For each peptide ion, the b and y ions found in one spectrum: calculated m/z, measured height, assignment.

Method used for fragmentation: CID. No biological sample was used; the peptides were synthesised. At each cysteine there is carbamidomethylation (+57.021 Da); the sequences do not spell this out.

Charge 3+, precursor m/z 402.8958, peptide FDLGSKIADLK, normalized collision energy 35
130.602 [2] y(2)++; 147.113 [3] y(1); 260.197 [86] y(2); 263.103 [33] b(2); 280.176 [4] y(5)++; 324.671 [2] b(6)++; 375.224 [2] y(3); 376.187 [7] b(3)
381.213 [2] b(7)++; 387.740 [2] y(7)++; 416.250 [16] y(8)++; 416.732 [7] b(8)++; 433.208 [1] b(4); 446.261 [6] y(4); 472.792 [100] y(9)++; 474.245 [56] b(9)++
520.240 [2] b(5); 530.306 [61] y(10)++; 559.345 [4] y(5); 648.335 [3] b(6); 761.419 [2] b(7)

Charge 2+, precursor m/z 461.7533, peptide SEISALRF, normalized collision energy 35
166.086 [32] y(1); 217.082 [71] b(2); 253.658 [2] y(4)++; 297.174 [3] y(5)++; 322.187 [16] y(2); 330.166 [34] b(3); 353.716 [21] y(6)++; 379.214 [42] b(7)++
417.198 [14] b(4); 418.237 [6] y(7)++; 435.271 [27] y(3); 488.235 [10] b(5); 506.309 [20] y(4); 593.341 [98] y(5); 601.319 [8] b(6); 706.425 [100] y(6)
757.420 [51] b(7)

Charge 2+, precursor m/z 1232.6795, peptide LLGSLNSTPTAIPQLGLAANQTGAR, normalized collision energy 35
646.327 [1] y(6); 717.364 [3] y(7); 786.436 [2] b(8); 788.401 [4] y(8); 901.485 [1] y(9); 958.506 [8] y(10); 1055.573 [2] b(11); 1071.591 [3] y(11)
1119.595 [3] y(23)++; 1168.657 [15] b(12); 1296.702 [100] y(13); 1393.769 [1] b(14); 1409.786 [10] y(14); 1480.823 [4] y(15); 1506.853 [3] b(15); 1676.958 [2] b(17)
1678.923 [31] y(17); 1747.995 [2] b(18); 1779.971 [4] y(18); 1867.003 [2] y(19); 1981.046 [1] y(20)

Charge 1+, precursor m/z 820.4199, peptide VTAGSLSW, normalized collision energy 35
292.129 [12] y(2); 329.182 [9] b(4); 405.213 [9] y(3); 416.214 [28] b(5); 492.245 [7] y(4); 529.298 [100] b(6); 549.267 [19] y(5); 616.330 [71] b(7)
620.304 [84] y(6); 721.352 [10] y(7)

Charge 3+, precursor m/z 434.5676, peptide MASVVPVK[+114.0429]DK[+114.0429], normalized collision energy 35
203.085 [6] b(2); 261.156 [8] y(1); 290.117 [2] b(3); 309.664 [7] y(3)++; 359.198 [2] y(4)++; 376.183 [20] y(2); 389.185 [8] b(4); 407.725 [100] y(5)++
457.259 [10] y(6)++; 463.760 [3] b(8)++; 488.254 [24] b(5); 506.793 [1] y(7)++; 521.273 [5] b(9)++; 550.309 [18] y(8)++; 585.307 [28] b(6); 618.321 [37] y(3)
684.375 [2] b(7); 717.389 [4] y(4); 814.442 [16] y(5)

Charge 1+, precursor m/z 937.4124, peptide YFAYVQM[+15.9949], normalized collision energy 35
294.112 [30] y(2); 311.139 [5] b(2); 382.176 [16] b(3); 393.180 [39] y(3); 545.239 [21] b(4); 556.244 [38] y(4); 627.281 [34] y(5); 644.308 [67] b(5)
772.366 [100] b(6); 774.349 [2] y(6)

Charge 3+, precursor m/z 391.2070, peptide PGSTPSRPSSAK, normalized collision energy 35
147.113 [5] y(1); 155.081 [8] b(2); 242.114 [3] b(3); 342.177 [4] b(7)++; 343.161 [5] b(4); 415.230 [35] y(8)++; 434.220 [1] b(9)++; 465.754 [12] y(9)++
477.736 [4] b(10)++; 489.267 [5] y(5); 509.270 [46] y(10)++; 513.254 [14] b(11)++; 537.781 [100] y(11)++; 683.347 [5] b(7); 829.453 [3] y(8)

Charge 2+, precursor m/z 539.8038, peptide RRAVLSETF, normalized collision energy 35
166.086 [9] y(1); 267.134 [16] y(2); 313.210 [5] b(2); 342.219 [14] b(6)++; 384.247 [7] b(3); 406.741 [100] b(7)++; 457.264 [52] b(8)++; 483.315 [5] b(4)
596.399 [3] b(5); 766.398 [2] y(7); 812.474 [3] b(7); 913.521 [2] b(8); 922.499 [2] y(8)

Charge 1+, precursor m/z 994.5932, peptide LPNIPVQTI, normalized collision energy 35
325.187 [21] b(3); 361.208 [8] y(3); 438.271 [15] b(4); 535.324 [3] b(5); 557.329 [100] y(5); 634.392 [19] b(6); 670.413 [13] y(6); 762.451 [25] b(7)
784.456 [4] y(7); 863.499 [35] b(8); 881.509 [27] y(8)

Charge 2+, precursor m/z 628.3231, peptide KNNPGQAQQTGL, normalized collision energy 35
189.123 [1] y(2); 243.145 [6] b(2); 290.171 [13] y(3); 355.683 [2] b(7)++; 357.188 [32] b(3); 418.230 [22] y(4); 419.712 [2] b(8)++; 454.241 [5] b(4)
483.741 [5] b(9)++; 511.262 [18] b(5); 534.265 [56] b(10)++; 546.288 [35] y(5); 562.776 [50] b(11)++; 617.325 [25] y(6); 639.321 [32] b(6); 710.358 [35] b(7)
745.384 [14] y(7); 802.405 [7] y(8); 838.417 [39] b(8); 899.458 [100] y(9); 966.475 [40] b(9); 1013.501 [14] y(10); 1067.523 [5] b(10)

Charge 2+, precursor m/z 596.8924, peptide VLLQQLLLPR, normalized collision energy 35
175.119 [4] y(1); 213.160 [6] b(2); 272.172 [95] y(2); 326.244 [4] b(3); 370.245 [2] y(6)++; 385.256 [100] y(3); 434.274 [4] y(7)++; 454.302 [5] b(4)
490.816 [22] y(8)++; 498.340 [26] y(4); 547.358 [2] y(9)++; 582.361 [8] b(5); 611.424 [13] y(5); 695.445 [16] b(6); 739.482 [16] y(6); 808.529 [73] b(7)
867.541 [12] y(7); 921.613 [89] b(8); 980.625 [12] y(8); 1018.666 [2] b(9)